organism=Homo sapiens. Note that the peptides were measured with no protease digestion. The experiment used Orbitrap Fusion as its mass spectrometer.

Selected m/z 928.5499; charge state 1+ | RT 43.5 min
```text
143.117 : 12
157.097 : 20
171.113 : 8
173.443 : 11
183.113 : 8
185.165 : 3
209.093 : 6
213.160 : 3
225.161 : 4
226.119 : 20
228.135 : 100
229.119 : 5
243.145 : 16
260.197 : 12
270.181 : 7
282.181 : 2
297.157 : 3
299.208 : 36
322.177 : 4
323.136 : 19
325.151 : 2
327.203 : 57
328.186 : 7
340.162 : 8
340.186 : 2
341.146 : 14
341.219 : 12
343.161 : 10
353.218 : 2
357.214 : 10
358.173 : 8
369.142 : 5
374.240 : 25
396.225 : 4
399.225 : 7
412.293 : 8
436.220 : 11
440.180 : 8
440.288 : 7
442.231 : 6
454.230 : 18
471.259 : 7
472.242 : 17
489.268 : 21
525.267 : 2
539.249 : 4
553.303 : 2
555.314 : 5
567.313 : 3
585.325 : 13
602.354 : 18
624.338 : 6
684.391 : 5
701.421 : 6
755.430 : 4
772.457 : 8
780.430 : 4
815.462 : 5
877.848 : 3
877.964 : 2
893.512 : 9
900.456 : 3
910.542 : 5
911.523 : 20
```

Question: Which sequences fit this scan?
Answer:
1. GVAVIDNKL: 0.99

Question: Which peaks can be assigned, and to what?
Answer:
143.117: int. VA-CO
157.097: b2
171.113: int. VA
185.165: int. VI-CO
213.160: int. VI
228.135: b3
229.119: int. ID
243.145: int. NK
260.197: y2
270.181: int. VAV
299.208: a4
327.203: b4
328.186: int. VID
343.161: int. IDN
358.173: int. DNK
374.240: y3
399.225: int. AVID
412.293: a5
440.288: b5
442.231: int. VIDN
471.259: y4-H2O
472.242: y4-NH3
489.268: y4
555.314: b6
585.325: y5-NH3
602.354: y5
684.391: y6-NH3
701.421: y6
755.430: y7-NH3
772.457: y7
780.430: b8-NH3
910.542: prec-H2O
911.523: prec-NH3

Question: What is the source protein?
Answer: Kelch-like protein 4 (KLHL4, Q9C0H6), residues 470 to 478.

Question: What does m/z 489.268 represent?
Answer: The m/z 489.268 peak is y4, meaning the last 4 residues (DNKL), charge 1+.

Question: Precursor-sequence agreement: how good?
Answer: A theoretical m/z of 928.5462 puts the error at +4.0 ppm.